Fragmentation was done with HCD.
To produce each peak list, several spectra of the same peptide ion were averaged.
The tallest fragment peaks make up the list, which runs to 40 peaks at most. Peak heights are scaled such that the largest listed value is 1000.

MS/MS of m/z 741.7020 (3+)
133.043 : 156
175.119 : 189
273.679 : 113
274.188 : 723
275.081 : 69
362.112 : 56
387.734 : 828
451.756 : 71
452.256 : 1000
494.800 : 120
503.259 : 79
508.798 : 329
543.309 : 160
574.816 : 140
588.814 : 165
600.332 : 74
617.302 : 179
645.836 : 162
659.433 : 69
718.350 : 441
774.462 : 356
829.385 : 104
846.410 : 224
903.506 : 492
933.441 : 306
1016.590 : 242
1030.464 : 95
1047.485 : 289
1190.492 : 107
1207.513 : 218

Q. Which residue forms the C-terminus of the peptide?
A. That is arginine (R).

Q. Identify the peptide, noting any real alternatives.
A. (itraq4)-K(itraq4)EIDEIC(cam)NSQTNNDVR
Probability: 0.99

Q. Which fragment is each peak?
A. y1 175.12, y2 274.19, y4 503.26, y5 617.30, y6 718.35, y7 846.41, y8 933.44, y9 1047.49, y10 1207.51, b2^2 273.68, b3 659.43, b4 774.46, b4^2 387.73, b5 903.51, b5^2 452.26, b6 1016.59, b6^2 508.80, b7^2 588.81, b8^2 645.84, y7-NH3 829.39, y9-NH3 1030.46, y10-NH3 1190.49, int C(cam)N 275.08, int C(cam)NS 362.11, imm(C(cam)) 133.04

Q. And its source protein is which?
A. Ubiquitin carboxyl-terminal hydrolase UCH54 (UCH54, Q8IIJ6), residues 310 to 325.

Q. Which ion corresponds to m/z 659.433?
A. m/z 659.433 is labelled b3, which refers to the first 3 residues (KEI), charge 1+.

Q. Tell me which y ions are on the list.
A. y1, y2, y4, y5, y6, y7, y8, y9 and y10.

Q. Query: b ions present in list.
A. b2, b3, b4, b5, b6, b7 and b8.